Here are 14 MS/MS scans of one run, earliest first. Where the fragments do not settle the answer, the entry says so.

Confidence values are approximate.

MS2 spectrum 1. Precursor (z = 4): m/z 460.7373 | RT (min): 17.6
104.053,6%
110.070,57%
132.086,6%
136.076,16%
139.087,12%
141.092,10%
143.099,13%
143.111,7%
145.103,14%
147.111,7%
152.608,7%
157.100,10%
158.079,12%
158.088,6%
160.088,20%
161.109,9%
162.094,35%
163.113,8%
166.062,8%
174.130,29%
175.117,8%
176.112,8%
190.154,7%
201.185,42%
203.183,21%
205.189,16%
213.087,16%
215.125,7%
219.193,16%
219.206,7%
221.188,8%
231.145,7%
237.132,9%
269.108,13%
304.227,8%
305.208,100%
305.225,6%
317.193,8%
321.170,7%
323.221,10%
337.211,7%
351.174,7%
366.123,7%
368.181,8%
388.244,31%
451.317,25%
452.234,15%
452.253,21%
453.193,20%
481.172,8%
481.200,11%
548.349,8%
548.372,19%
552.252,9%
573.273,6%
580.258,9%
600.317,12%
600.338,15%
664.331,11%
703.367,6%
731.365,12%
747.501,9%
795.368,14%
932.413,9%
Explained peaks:
110.07 → immonium H
451.32 → y1
452.25 → b1
548.37 → y2
795.37 → b4
664.33 → b3
932.41 → b5
104.05 → immonium M
573.27 → b7 2+
Best hit: [+304.2054]-M[+15.9949]PDMHVNM[+15.9949]PK[+304.2054]
Confidence: 98%
Protein match: AHNAK nucleoprotein (AHNAK, A0ABI8ARF9)

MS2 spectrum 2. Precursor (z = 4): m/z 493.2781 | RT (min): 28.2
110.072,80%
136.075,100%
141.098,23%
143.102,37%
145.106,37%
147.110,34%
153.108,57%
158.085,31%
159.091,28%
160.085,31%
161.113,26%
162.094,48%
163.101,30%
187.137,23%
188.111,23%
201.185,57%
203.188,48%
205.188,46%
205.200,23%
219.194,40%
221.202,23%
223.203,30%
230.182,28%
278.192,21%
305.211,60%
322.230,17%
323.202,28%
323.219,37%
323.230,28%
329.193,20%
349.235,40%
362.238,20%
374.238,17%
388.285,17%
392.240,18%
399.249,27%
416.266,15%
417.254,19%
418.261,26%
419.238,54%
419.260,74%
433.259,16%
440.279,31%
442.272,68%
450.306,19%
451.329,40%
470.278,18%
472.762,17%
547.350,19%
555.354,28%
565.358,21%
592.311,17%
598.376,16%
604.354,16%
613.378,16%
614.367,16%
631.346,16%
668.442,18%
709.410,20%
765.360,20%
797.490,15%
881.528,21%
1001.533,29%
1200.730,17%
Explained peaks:
136.08 → immonium Y
110.07 → immonium H
442.27 → b1
305.21 → tag ion
1001.53 → b6
555.35 → b2
399.25 → b4 2+
565.36 → y3
547.35 → y3-H2O
668.44 → b3
472.76 → b5 2+
797.49 → b4
Best hit: [+304.2054]-HLIEM[+15.9949]GYLQGGK[+304.2054]
Confidence: 99%
Protein match: N-acylneuraminate cytidylyltransferase (CMAS, A0ABI7YXC5)

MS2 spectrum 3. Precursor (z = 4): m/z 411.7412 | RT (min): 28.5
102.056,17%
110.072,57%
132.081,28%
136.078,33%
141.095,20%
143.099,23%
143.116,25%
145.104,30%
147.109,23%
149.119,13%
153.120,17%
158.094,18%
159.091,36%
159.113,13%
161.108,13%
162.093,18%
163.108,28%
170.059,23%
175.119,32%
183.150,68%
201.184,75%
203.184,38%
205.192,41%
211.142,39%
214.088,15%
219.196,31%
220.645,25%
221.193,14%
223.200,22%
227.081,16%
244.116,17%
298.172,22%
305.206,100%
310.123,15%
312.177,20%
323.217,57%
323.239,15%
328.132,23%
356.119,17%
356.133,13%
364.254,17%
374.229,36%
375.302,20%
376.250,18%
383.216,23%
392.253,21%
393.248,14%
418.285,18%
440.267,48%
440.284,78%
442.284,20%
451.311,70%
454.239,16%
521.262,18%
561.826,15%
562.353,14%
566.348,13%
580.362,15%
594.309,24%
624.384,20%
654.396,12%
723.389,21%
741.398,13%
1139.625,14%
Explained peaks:
451.31 → y1
723.39 → b4
376.25 → b1
Best hit: [+304.2054]-AM[+15.9949]ISGLSGRK[+304.2054]
Confidence: 30%
Runners-up: [+304.2054]-ISGLPVC[+57.0215]PELVR (10%)
The fragments do not clearly separate these candidates.

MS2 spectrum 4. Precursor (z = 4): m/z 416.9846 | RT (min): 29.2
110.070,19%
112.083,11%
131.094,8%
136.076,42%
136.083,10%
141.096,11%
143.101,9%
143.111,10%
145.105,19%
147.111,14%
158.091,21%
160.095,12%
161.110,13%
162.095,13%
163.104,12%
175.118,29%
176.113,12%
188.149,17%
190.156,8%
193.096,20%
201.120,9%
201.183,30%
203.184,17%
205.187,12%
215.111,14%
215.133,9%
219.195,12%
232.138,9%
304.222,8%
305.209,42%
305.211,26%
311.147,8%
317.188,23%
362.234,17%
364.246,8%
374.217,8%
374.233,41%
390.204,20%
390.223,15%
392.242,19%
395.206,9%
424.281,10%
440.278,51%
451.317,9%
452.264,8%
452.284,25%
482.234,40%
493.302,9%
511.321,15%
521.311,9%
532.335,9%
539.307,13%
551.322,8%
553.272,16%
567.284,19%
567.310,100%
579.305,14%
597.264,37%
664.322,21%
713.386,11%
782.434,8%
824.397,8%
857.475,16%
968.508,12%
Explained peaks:
567.31 → y10 2+
175.12 → y1
305.21 → tag ion
158.09 → y1-NH3
362.23 → b1
215.11 → y2-NH3
532.34 → b3
232.14 → y2
824.40 → y7
Best hit: [+304.2054]-GLGLPVMRAM[+15.9949]SGR
Confidence: 50%
Runners-up: [+304.2054]-GLGLPVM[+15.9949]RAMSGR (40%)
Same sequence; the site is what is uncertain.
Protein match: Intraflagellar transport 140 (IFT140, A0ABI7WCJ8)

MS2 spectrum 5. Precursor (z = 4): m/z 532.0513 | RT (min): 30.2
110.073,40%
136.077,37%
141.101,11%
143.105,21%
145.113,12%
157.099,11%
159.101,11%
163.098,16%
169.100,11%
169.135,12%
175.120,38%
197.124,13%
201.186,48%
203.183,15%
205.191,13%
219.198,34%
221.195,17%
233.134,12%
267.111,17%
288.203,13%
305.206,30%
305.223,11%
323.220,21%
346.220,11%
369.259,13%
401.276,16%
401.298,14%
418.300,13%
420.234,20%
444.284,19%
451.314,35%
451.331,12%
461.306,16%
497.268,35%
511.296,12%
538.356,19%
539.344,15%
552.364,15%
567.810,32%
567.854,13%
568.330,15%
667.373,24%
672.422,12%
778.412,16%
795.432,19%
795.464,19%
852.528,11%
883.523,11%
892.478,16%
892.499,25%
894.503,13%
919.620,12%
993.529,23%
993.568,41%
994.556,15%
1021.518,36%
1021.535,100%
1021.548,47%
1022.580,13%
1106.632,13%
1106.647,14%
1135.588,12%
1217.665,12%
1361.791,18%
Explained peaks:
1021.54 → b6
110.07 → immonium H
175.12 → y1
136.08 → immonium Y
567.81 → b7 2+
892.50 → b5
538.36 → y4
795.43 → y6
461.31 → b1
778.41 → y6-NH3
894.50 → y7
288.20 → y2
672.42 → b3
Best hit: [+304.2054]-RPNYGEIPVQEHLLR
Confidence: 99%
Protein match: Cytospin-A (SPECC1L, A0ABI8A9N0)

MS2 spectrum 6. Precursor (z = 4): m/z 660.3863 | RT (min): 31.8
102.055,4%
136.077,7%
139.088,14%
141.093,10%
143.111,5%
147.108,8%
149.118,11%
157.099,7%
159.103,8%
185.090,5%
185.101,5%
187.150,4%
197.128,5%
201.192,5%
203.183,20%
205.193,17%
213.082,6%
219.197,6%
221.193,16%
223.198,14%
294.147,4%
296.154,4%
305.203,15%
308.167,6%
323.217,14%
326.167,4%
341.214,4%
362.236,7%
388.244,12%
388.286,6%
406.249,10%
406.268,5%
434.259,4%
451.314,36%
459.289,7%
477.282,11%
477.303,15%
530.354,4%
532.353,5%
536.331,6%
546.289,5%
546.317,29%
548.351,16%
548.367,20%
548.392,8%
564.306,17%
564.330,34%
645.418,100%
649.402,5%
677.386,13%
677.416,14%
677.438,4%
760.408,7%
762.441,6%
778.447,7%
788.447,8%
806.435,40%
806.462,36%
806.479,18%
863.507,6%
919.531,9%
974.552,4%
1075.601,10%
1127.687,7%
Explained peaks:
645.42 → y3
806.46 → b5
451.31 → y1
564.33 → b3
546.32 → b3-H2O
548.37 → y2
477.30 → b2
677.42 → b4
323.22 → y3 2+
919.53 → b6
788.45 → b5-H2O
459.29 → b2-H2O
536.33 → a3
406.27 → b1
102.06 → immonium E
Best hit: [+304.2054]-TASIEITTLDK[+304.2054]PDPPK[+304.2054]
Confidence: 99%
Protein match: Titin (TTN, A0ABI8A553)

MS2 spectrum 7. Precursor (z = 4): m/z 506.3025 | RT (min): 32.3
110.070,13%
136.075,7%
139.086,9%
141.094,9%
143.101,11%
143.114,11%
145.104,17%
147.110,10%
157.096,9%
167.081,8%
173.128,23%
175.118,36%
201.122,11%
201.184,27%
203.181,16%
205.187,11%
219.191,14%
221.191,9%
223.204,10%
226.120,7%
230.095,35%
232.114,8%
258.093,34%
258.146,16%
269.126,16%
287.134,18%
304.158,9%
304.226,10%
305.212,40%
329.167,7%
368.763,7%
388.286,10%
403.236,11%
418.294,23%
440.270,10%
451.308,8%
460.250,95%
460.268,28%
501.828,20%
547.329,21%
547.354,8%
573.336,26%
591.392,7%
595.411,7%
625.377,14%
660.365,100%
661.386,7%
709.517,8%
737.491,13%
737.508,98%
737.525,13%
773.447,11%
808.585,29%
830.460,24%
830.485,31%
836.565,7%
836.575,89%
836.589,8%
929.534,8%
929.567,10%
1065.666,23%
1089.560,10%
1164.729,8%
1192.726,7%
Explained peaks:
660.37 → y6
737.51 → b1
460.25 → y4
836.58 → b2
305.21 → tag ion
175.12 → y1
808.59 → a2
573.34 → y5
830.46 → y8
173.13 → internal LS-CO
547.33 → b4 2+
287.13 → y2-NH3
625.38 → b6 2+
201.12 → internal LS
773.45 → y7
1089.56 → y10
157.10 → internal VG
304.16 → y2
709.52 → a1
929.53 → y9
1164.73 → a5
1192.73 → b5
Best hit: [+304.2054]-K[+304.2054]VPC[+57.0215]VGLSIGVER
Confidence: 99%

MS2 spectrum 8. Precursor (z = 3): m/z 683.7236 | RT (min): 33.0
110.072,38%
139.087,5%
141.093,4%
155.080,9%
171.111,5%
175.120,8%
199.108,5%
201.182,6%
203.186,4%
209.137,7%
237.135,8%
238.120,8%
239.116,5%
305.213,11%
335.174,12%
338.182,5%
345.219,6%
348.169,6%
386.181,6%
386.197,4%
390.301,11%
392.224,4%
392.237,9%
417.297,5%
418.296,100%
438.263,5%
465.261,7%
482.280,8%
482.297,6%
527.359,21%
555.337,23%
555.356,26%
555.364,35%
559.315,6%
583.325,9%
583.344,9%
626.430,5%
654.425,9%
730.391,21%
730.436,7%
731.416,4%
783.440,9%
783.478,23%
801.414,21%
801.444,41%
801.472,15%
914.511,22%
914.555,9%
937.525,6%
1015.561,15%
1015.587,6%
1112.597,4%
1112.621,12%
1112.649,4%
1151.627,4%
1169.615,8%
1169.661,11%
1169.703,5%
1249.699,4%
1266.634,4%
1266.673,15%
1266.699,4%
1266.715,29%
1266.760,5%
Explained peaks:
418.30 → b1
801.44 → y7
110.07 → immonium H
555.36 → b2
783.48 → b4
914.51 → y8
527.36 → a2
730.39 → y6
1015.56 → y9
1112.62 → y10
390.30 → a1
1169.66 → y11
305.21 → tag ion
783.44 → y7-H2O
155.08 → internal PG
392.24 → b4 2+
583.33 → y5
654.43 → b3
175.12 → y1
237.14 → internal HV
482.28 → y4
465.26 → y4-NH3
937.53 → b6
345.22 → y3
559.32 → b8-H2O 2+
386.18 → internal FTH
199.11 → internal PT
171.11 → internal VA
239.12 → internal TH
338.18 → internal THV
626.43 → a3
1151.63 → y11-H2O
392.22 → y7-H2O 2+
1266.70 → y12
Best hit: [+304.2054]-LHVEPGPTLAFTHVAR
Confidence: 99%
Protein match: Sialic acid binding Ig like lectin 1 (SIGLEC1, A0ABI7YHE5)

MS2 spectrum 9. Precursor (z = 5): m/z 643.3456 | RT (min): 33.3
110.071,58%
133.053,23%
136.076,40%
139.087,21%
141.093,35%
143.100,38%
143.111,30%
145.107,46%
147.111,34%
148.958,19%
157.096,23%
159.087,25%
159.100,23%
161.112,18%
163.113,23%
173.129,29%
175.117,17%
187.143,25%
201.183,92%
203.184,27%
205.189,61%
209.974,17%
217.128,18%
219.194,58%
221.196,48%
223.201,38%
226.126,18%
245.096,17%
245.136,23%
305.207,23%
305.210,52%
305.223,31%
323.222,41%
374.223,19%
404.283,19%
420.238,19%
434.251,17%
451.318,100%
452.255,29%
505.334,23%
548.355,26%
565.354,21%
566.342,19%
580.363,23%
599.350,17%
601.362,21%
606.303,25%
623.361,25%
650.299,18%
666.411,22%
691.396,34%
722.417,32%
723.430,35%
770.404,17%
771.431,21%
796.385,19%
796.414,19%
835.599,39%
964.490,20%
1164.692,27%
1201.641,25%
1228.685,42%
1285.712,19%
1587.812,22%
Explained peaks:
451.32 → y1
1228.69 → b5
723.43 → y4
452.26 → b1
1164.69 → b5-CH4SO
1587.81 → b8
666.41 → y3
565.35 → y2
796.39 → b4
Best hit: [+304.2054]-M[+15.9949]QTDK[+304.2054]PFDQTTISLQMGTNK[+304.2054]
Confidence: 90%
Protein match: Calponin (CNN3, A0ABI7Y7Y3)

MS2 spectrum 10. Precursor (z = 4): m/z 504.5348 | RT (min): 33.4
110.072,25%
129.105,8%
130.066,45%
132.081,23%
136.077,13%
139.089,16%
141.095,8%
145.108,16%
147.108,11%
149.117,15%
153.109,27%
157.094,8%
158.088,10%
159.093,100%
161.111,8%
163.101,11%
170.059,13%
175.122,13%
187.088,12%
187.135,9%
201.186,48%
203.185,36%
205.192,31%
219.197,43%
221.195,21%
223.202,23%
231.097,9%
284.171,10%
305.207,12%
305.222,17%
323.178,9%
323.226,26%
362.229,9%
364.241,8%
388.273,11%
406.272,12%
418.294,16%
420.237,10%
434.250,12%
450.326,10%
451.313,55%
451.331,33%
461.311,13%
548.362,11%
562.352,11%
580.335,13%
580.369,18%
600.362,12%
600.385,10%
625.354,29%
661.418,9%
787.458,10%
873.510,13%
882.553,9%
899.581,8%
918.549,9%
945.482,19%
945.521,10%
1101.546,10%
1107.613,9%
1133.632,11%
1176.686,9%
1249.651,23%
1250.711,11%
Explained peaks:
159.09 → immonium W
451.31 → y1
625.35 → b9 2+
580.37 → y2
461.31 → b2
562.35 → y2-H2O
600.39 → b3-NH3
882.55 → b6-H2O
362.23 → b1
Best hit: [+304.2054]-GVRPVSFSDWEK[+304.2054]
Confidence: 90%
Protein match: NADPH:adrenodoxin oxidoreductase, mitochondrial (FDXR, A0ABI8AL56)

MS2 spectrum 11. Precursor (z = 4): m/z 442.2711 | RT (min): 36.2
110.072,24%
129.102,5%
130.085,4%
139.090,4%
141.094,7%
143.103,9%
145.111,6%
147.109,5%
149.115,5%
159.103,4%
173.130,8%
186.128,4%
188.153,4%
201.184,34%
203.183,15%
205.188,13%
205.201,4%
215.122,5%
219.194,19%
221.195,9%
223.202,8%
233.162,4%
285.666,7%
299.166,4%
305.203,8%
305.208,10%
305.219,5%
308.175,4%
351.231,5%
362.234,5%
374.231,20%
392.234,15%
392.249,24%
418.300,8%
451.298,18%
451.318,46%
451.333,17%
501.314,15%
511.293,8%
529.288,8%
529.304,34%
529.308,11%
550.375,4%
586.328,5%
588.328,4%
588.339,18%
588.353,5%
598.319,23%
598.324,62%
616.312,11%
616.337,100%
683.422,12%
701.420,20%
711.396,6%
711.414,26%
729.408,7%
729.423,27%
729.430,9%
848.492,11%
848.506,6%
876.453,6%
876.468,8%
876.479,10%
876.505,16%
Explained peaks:
616.34 → b3
598.32 → b3-H2O
451.32 → y1
529.30 → b2
729.42 → b4
711.41 → b4-H2O
392.25 → b1
110.07 → immonium H
588.34 → a3
501.31 → a2
848.49 → a5
876.48 → b5
511.29 → b2-H2O
Best hit: [+304.2054]-SHSIFLINVK[+304.2054]
Confidence: 99%
Protein match: Kinesin-like protein (KIF5B, A0ABI7ZCH8)

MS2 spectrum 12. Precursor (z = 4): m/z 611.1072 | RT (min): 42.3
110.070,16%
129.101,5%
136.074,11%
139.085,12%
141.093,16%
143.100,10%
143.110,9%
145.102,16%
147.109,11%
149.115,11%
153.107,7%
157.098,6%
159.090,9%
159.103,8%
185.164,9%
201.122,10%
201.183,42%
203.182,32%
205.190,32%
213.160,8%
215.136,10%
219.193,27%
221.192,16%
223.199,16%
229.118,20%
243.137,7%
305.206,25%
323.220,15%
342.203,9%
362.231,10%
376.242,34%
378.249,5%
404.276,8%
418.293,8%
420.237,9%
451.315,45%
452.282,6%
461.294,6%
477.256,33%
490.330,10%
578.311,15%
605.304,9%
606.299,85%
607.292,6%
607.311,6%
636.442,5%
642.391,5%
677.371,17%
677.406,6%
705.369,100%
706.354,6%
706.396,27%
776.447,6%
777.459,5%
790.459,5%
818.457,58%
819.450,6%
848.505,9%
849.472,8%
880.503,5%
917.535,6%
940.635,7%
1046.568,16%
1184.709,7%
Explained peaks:
705.37 → b4
606.30 → b3
818.46 → b5
451.32 → y1
477.26 → b2
677.37 → a4
1046.57 → b7
578.31 → a3
362.23 → b1
342.20 → internal EVI
940.64 → y3
917.54 → b6
790.46 → a5
Best hit: [+304.2054]-GDEVIVELVENGK[+304.2054]K[+304.2054]
Confidence: 99%
Protein match: Myosin heavy chain 11 (MYH11, A0ABI7XLU1)

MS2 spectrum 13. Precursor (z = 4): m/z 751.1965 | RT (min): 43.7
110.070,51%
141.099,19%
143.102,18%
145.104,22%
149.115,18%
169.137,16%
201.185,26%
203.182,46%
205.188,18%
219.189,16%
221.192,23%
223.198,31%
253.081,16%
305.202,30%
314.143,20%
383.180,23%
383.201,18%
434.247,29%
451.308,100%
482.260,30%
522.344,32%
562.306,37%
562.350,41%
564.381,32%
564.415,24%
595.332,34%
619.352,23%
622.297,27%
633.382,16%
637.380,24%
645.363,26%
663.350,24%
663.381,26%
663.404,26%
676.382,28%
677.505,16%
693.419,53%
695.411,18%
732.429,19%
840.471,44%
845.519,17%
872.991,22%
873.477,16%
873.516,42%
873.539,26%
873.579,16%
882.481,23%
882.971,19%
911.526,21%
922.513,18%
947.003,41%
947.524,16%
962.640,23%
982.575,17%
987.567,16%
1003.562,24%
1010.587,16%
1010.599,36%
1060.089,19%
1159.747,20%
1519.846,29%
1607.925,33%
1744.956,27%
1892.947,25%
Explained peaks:
110.07 → immonium H
562.35 → b3
1010.60 → b7
1607.93 → b13
522.34 → y7-H2O 2+
1744.96 → b14
663.40 → b4
873.54 → b6
564.42 → y2
962.64 → y6
872.99 → b14 2+
922.51 → b15 2+
873.58 → y5-H2O
Best hit: [+304.2054]-SGLTPLHLVAQEGHVPVADVLIK[+304.2054]
Confidence: 90%
Protein match: Ankyrin 1 (ANK1, A0ABI8A0S6)

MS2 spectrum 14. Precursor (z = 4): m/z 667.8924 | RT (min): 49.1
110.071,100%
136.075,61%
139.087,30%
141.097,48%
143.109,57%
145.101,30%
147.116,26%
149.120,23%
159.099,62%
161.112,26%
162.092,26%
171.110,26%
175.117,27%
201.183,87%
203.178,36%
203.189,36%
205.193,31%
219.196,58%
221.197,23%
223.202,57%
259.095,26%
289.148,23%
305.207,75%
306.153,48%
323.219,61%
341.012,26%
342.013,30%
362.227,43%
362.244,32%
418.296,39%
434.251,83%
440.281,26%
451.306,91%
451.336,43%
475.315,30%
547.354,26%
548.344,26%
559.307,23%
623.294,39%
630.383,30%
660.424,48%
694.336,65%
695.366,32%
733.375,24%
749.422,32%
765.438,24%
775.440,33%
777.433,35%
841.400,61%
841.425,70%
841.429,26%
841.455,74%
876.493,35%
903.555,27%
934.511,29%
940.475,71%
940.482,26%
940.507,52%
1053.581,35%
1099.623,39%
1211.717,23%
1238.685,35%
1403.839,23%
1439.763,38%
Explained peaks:
841.43 → b6
694.34 → b5
136.08 → immonium Y
362.23 → b1
1053.58 → b8
876.49 → b7-CH4SO
940.48 → b7
1403.84 → y6
Best hit: [+304.2054]-GM[+15.9949]GGAFVLVLYDEIK[+304.2054]K[+304.2054]
Confidence: 50%

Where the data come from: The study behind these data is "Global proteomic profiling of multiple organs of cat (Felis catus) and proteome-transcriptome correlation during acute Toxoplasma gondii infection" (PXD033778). Origin (species): Felis catus. Recorded for this sample: time: 7 days post-infection. Protease: trypsin. Instrument for these spectra: TripleTOF 5600.